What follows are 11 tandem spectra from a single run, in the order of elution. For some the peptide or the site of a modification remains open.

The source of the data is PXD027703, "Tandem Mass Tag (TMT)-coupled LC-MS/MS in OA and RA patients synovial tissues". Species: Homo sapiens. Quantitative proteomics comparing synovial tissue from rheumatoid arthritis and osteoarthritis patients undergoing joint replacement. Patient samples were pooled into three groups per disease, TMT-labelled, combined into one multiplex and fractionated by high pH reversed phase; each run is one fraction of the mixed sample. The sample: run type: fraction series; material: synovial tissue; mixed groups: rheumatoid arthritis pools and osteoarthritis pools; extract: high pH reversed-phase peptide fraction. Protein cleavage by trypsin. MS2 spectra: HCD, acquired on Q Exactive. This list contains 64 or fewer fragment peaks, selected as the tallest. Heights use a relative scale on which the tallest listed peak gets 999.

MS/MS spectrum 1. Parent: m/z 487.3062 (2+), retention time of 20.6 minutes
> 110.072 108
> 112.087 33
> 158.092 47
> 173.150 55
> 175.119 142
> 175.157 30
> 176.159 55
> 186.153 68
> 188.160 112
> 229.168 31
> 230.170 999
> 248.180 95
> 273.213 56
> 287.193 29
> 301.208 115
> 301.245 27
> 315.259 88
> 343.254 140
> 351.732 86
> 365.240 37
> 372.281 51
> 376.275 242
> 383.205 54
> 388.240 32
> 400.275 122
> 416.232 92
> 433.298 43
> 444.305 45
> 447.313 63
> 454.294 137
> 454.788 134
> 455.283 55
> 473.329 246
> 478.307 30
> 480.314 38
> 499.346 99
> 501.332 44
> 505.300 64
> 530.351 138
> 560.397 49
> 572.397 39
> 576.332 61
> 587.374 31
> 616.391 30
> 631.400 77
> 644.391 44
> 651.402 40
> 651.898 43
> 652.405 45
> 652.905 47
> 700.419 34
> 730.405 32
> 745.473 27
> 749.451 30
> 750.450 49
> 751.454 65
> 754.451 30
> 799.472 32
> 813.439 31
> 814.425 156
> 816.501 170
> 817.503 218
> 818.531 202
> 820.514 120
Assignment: [+229.1629]-VLGSNVR (very low) or [+229.1629]-GVLSRGR (very low)
Observed mass: 972.598 Da
Fragment annotation (first sequence):
* 230.170 = whole tag
* 175.119 = y1
* 499.346 = b3
* 158.092 = y1-NH3
* 700.419 = b5
* 112.087 = R-NH3 immonium
* 799.472 = b6
* 478.307 = p-H2O²⁺
* 301.245 = a1

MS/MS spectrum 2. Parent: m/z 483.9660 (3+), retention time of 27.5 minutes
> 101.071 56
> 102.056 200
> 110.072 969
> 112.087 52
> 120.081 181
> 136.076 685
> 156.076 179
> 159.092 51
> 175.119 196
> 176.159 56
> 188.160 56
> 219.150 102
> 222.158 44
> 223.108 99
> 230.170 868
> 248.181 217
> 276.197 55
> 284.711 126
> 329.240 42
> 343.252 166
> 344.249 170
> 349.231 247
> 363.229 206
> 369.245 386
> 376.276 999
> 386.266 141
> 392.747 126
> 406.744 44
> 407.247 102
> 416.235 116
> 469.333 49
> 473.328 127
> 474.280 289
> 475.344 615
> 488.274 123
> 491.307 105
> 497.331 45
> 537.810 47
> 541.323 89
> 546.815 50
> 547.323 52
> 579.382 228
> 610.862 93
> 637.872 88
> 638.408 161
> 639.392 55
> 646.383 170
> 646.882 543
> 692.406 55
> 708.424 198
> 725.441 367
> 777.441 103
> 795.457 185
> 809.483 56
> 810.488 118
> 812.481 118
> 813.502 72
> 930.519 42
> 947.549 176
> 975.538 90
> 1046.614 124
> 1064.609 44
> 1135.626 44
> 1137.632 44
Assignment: [+229.1629]-RPLESYVK[+229.1629] (very high)
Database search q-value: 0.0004; Taxon: Homo sapiens; Observed mass: 1448.876 Da; Order taken from the database: P2-E4
Fragment annotation:
* 376.276 = y1
* 230.170 = whole tag
* 136.076 = Y immonium
* 475.344 = y2
* 725.441 = b4
* 579.382 = b3-NH3
* 363.229 = b4²⁺
* 102.056 = E immonium
* 708.424 = b4-NH3
* 795.457 = b5-NH3
* 947.549 = a6
* 638.408 = y3
* 386.266 = b1
* 1046.614 = y7-H2O
* 488.274 = b6²⁺
* 812.481 = b5
* 975.538 = b6
* 112.087 = R-NH3 immonium
* 537.810 = b7²⁺
* 406.744 = b5²⁺
* 1064.609 = y7

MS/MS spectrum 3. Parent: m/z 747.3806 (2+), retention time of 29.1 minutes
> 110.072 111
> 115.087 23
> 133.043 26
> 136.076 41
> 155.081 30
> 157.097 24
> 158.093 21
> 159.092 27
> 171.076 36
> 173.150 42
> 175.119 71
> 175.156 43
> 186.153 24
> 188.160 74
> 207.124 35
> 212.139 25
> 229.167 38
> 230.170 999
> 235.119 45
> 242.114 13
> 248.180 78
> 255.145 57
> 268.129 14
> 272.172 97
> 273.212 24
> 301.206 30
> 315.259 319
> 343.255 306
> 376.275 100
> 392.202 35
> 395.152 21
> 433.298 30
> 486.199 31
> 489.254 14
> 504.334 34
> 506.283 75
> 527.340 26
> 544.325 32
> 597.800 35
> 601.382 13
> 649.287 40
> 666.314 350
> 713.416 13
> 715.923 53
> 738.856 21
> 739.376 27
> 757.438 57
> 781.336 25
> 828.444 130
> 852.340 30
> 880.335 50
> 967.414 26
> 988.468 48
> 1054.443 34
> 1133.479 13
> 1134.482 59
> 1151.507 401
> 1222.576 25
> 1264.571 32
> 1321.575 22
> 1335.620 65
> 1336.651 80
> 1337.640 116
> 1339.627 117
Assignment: [+229.1629]-LPSWDC[+57.0215]PHPR (very high)
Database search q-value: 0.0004; Taxon: Homo sapiens; Observed mass: 1492.747 Da; Order taken from the database: P7-H8
Fragment annotation:
* 230.170 = whole tag
* 1151.507 = y9
* 666.314 = y5
* 315.259 = a1
* 343.255 = b1
* 828.444 = b5
* 110.072 = H immonium
* 272.172 = y2
* 506.283 = y4
* 175.119 = y1
* 1134.482 = y9-NH3
* 255.145 = y2-NH3
* 988.468 = b6
* 235.119 = int(PH)
* 649.287 = y5-NH3
* 207.124 = int(PH-CO)
* 392.202 = y3-NH3
* 1054.443 = y8
* 486.199 = int(PSWD)
* 159.092 = W immonium
* 967.414 = y7
* 527.340 = b3
* 133.043 = C(cam) immonium
* 1222.576 = b8
* 781.336 = y6
* 395.152 = int(C[+57.0215]PH)
* 738.856 = p-NH3²⁺
* 158.093 = y1-NH3
* 489.254 = y4-NH3
* 713.416 = b4
* 1133.479 = y9-H2O

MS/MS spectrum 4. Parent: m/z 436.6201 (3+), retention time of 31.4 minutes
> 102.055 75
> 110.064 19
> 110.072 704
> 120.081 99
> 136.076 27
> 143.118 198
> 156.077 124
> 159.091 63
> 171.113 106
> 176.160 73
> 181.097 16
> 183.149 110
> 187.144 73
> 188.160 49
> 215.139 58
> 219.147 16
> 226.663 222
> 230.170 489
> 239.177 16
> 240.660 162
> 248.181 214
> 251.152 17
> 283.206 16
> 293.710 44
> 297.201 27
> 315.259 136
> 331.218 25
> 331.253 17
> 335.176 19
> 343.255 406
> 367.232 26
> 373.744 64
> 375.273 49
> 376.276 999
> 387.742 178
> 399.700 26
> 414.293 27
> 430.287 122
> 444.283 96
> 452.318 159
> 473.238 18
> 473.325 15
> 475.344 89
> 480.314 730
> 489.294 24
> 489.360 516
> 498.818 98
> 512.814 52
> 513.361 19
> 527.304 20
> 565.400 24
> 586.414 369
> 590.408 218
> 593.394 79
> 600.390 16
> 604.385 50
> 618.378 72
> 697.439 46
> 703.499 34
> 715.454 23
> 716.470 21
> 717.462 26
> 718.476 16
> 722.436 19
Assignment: [+229.1629]-LHLEPIK[+229.1629] (high) or [+229.1629]-LHLEPLK[+229.1629] (very low)
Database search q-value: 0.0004; Observed mass: 1306.838 Da; Order taken from the database: none
Fragment annotation (first sequence):
* 376.276 = y1
* 480.314 = b2
* 110.072 = H immonium
* 489.360 = y2
* 230.170 = whole tag
* 343.255 = b1
* 586.414 = y3
* 240.660 = b2²⁺
* 452.318 = a2
* 315.259 = a1
* 593.394 = b3
* 102.055 = E immonium
* 697.439 = y4-H2O
* 293.710 = y3²⁺
* 297.201 = b3²⁺
* 565.400 = a3
* 715.454 = y4
* 722.436 = b4
* 251.152 = int(HL)

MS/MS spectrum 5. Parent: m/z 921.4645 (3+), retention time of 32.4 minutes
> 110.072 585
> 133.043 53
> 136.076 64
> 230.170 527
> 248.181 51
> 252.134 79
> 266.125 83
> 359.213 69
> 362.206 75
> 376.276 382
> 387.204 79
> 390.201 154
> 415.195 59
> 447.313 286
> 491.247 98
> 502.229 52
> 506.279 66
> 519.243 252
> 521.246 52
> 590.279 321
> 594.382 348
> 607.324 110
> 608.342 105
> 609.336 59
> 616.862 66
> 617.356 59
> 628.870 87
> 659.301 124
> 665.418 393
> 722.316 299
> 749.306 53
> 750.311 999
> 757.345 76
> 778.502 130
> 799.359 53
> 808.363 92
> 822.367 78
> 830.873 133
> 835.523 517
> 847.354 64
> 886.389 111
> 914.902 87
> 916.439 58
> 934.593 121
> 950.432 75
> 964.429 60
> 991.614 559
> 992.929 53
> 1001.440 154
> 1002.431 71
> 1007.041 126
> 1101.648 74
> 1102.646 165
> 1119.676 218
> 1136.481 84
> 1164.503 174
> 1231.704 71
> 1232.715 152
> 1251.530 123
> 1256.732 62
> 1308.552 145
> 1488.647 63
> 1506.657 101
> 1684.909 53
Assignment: [+229.1629]-C[+57.0215]EAC[+57.0215]PPGYSGPTHQGVGLAFAK[+229.1629] (very high)
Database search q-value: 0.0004; Taxon: Homo sapiens; Observed mass: 2761.372 Da; Order taken from the database: P5-G7, P11-T12
Fragment annotation:
* 750.311 = b4
* 110.072 = H immonium
* 991.614 = y8
* 230.170 = whole tag
* 835.523 = y6
* 665.418 = y4
* 376.276 = y1
* 594.382 = y3
* 590.279 = b3
* 722.316 = a4
* 447.313 = y2
* 519.243 = b2
* 1119.676 = y9
* 1164.503 = b8
* 1102.646 = y9-NH3
* 1001.440 = b7
* 390.201 = b1
* 1308.552 = b10
* 778.502 = y5
* 1007.041 = y18²⁺
* 1251.530 = b9
* 934.593 = y7
* 886.389 = b14²⁺
* 1506.657 = b12
* 491.247 = a2
* 914.902 = b15²⁺
* 628.870 = y10²⁺
* 266.125 = int(HQ)
* 252.134 = int(PPG)
* 822.367 = b13²⁺
* 362.206 = a1
* 136.076 = Y immonium
* 1488.647 = b12-H2O
* 1256.732 = y10
* 964.429 = b16²⁺
* 415.195 = int(PPGY)
* 133.043 = C(cam) immonium
* 502.229 = int(PPGYS)
* 521.246 = int(PTHQG)

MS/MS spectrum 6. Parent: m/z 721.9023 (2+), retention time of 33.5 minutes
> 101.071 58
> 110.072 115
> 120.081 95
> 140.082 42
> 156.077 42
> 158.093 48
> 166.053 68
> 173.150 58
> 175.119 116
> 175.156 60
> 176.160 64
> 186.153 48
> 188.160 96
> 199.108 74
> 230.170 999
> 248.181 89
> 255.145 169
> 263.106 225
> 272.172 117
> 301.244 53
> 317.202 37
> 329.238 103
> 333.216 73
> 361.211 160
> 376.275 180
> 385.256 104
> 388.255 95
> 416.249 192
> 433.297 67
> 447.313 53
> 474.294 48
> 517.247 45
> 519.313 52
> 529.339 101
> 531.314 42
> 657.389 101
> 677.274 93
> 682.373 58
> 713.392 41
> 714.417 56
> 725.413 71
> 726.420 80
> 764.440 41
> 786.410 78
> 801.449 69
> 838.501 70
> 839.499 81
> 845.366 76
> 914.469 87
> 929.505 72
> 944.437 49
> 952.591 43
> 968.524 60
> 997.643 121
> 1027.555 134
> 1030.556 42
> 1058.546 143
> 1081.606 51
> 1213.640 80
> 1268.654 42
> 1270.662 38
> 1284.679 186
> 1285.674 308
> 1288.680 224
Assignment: [+229.1629]-WLQGSQELPR (very high)
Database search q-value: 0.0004; Observed mass: 1441.790 Da; Order taken from the database: none
Fragment annotation:
* 230.170 = whole tag
* 416.249 = b1
* 255.145 = y2-NH3
* 1058.546 = b7
* 1027.555 = y9
* 272.172 = y2
* 175.119 = y1
* 385.256 = y3
* 529.339 = b2
* 657.389 = b3
* 388.255 = a1
* 914.469 = y8
* 786.410 = y7
* 929.505 = b6
* 801.449 = b5
* 101.071 = Q immonium
* 714.417 = b4
* 158.093 = y1-NH3
* 1030.556 = a7
* 713.392 = p-NH3²⁺

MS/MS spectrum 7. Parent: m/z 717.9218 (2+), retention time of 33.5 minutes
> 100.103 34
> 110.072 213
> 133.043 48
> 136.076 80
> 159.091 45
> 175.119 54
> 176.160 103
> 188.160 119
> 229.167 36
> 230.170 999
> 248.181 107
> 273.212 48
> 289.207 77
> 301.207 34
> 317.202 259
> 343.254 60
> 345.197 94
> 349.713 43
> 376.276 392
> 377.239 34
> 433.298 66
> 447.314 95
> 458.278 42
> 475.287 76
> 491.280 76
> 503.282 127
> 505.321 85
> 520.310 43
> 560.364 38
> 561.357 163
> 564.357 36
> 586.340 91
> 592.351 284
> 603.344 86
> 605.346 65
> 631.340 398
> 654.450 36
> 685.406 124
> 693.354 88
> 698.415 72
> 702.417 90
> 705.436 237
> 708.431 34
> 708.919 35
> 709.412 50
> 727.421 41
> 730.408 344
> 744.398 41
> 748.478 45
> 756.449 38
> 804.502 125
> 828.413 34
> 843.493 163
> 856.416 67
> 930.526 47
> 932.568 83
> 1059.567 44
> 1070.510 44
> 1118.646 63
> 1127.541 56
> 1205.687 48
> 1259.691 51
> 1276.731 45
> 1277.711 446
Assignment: [+229.1629]-SWQVISEK[+229.1629] (very high)
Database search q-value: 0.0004; Taxon: Homo sapiens; Observed mass: 1433.829 Da; Order taken from the database: none
Fragment annotation:
* 230.170 = whole tag
* 631.340 = b3
* 376.276 = y1
* 730.408 = b4
* 592.351 = y3
* 317.202 = b1
* 705.436 = y4
* 843.493 = b5
* 503.282 = b2
* 804.502 = y5
* 702.417 = a4
* 603.344 = a3
* 505.321 = y2
* 932.568 = y6
* 289.207 = a1
* 475.287 = a2
* 1118.646 = y7
* 709.412 = p-NH3²⁺
* 930.526 = b6
* 159.091 = W immonium
* 1059.567 = b7
* 708.919 = p-H2O²⁺

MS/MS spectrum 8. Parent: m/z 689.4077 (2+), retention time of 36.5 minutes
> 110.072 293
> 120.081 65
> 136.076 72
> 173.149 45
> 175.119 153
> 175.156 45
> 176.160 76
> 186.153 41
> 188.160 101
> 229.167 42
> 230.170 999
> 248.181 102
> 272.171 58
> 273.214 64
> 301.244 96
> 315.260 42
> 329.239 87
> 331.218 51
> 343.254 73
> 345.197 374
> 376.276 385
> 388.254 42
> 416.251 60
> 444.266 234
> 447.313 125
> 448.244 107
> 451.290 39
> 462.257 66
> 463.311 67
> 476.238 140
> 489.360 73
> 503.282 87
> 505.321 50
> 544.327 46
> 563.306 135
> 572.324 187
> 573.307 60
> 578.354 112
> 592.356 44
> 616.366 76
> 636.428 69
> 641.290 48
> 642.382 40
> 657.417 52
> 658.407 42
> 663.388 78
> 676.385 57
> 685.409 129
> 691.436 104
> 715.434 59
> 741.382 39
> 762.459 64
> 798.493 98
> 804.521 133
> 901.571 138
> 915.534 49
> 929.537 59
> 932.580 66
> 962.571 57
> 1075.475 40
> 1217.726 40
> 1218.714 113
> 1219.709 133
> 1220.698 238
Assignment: [+229.1629]-WSIVAESK[+229.1629] (high)
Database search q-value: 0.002; Taxon: Homo sapiens; Observed mass: 1376.801 Da; Order taken from the database: none
Fragment annotation:
* 230.170 = whole tag
* 376.276 = y1
* 503.282 = b2
* 663.388 = y4
* 616.366 = b3
* 463.311 = y2
* 762.459 = y5
* 416.251 = b1
* 715.434 = b4
* 962.571 = y7
* 592.356 = y3
* 388.254 = a1

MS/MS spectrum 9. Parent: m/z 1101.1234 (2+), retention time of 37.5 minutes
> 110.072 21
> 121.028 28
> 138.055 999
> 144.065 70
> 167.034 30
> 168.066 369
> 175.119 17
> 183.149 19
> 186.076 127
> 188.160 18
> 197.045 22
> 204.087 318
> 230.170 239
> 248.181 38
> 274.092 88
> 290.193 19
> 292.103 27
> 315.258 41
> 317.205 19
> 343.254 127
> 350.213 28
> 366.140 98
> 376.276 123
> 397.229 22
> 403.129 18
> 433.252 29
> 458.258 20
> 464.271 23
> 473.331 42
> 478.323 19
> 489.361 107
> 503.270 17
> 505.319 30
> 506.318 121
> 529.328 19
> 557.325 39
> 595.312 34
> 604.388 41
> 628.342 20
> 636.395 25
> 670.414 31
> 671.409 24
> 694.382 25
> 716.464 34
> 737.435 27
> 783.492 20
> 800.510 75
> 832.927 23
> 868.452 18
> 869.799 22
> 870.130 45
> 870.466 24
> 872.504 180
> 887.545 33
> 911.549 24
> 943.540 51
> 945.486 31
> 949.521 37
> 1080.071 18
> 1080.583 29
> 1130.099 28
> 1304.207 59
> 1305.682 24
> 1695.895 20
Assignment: [+229.1629]-LYPIANGNNQSPVDIK[+229.1629] (very high)
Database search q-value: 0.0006; Taxon: Homo sapiens; Observed mass: 2200.232 Da; Order taken from the database: P3-I4, A5-Q10, P12-V13
Fragment annotation:
* 230.170 = whole tag
* 343.254 = b1
* 376.276 = y1
* 506.318 = b2
* 489.361 = y2
* 800.510 = y5
* 315.258 = a1
* 604.388 = y3
* 716.464 = b4
* 887.545 = y6
* 478.323 = a2

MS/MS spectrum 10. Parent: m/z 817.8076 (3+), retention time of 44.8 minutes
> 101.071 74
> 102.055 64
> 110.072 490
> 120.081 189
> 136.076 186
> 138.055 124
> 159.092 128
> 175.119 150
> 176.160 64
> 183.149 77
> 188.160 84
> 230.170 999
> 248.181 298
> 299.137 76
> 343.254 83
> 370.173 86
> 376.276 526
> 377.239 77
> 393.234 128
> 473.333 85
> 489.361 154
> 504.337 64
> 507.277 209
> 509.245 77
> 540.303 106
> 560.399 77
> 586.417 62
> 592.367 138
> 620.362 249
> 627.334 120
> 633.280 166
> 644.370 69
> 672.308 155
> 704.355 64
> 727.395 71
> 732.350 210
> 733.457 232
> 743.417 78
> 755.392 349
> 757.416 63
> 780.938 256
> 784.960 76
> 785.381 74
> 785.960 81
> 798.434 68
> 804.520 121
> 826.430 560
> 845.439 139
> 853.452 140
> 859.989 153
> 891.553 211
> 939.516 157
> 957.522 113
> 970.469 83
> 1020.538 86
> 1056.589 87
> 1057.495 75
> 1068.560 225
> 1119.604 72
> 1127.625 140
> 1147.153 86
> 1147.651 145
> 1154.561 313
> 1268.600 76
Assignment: [+229.1629]-YNILPEK[+229.1629]EDSPFALK[+229.1629] (very high)
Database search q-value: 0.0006; Taxon: Homo sapiens; Observed mass: 2450.401 Da; Order taken from the database: P5-D9, P11-F12
Fragment annotation:
* 230.170 = whole tag
* 376.276 = y1
* 780.938 = b9²⁺
* 620.362 = b3
* 891.553 = y6
* 507.277 = b2
* 120.081 = F immonium
* 136.076 = Y immonium
* 489.361 = y2
* 859.989 = y11²⁺
* 592.367 = a3
* 393.234 = b1
* 804.520 = y5
* 560.399 = y3
* 102.055 = E immonium

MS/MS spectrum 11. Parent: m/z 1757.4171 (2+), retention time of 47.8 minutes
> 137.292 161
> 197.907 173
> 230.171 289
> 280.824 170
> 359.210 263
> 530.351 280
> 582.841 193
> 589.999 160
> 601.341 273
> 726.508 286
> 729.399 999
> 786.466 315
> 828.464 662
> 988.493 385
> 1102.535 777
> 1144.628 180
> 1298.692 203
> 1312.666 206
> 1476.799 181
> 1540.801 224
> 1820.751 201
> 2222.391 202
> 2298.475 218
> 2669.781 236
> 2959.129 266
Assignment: [+229.1629]-ELEQVC[+57.0215]NPIISGLYQGAGGPGPGGFGAQGPK[+229.1629] (high)
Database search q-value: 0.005; Taxon: Homo sapiens; Observed mass: 3512.820 Da; Order taken from the database: L2-E3, P8-I9, I10-Q15, G16-G19, P20-G21, P22-F25, G26-Q28, G29-K31
Fragment annotation:
* 729.399 = b4
* 1102.535 = b7
* 828.464 = b5
* 988.493 = b6
* 786.466 = y6
* 230.171 = whole tag
* 530.351 = y3
* 601.341 = b3
* 359.210 = b1
* 1540.801 = y16
* 1312.666 = b9
* 1298.692 = y12
* 1144.628 = y10